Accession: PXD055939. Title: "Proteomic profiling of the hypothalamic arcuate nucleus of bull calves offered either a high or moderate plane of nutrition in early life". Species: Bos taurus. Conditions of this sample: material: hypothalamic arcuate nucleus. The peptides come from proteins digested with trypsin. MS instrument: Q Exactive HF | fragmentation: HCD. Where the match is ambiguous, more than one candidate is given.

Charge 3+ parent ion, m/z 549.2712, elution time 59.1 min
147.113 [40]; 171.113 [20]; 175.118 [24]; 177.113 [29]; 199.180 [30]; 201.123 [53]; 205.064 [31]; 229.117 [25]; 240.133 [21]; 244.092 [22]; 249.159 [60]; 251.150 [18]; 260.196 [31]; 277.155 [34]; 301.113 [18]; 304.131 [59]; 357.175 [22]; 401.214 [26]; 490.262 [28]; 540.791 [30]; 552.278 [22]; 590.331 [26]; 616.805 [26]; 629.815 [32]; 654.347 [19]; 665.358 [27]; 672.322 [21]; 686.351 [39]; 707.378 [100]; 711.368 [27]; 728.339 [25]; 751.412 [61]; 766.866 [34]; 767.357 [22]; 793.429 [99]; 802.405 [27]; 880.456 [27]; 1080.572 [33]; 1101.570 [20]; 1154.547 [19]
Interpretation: LGDQMADLHLYNQK (very high)
PTMs: none
Error: -0.7 ppm
Matched intensity: 18%
Bond coverage: 8 of 13
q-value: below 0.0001
Protein: protein-ribulosamine 3-kinase (FN3K, A0AAA9TNS6)
Stretches of unproven order: D3-Q4, A6-L8, Y11-Q13
Assignments:
147.113  y(1)
171.113  b(2)
552.278  y(4)
616.805  y(10)(2+)
665.358  y(5)
672.322  y(11)-NH3(2+)
766.866  y(13)(2+)
802.405  y(6)
1101.570  y(9)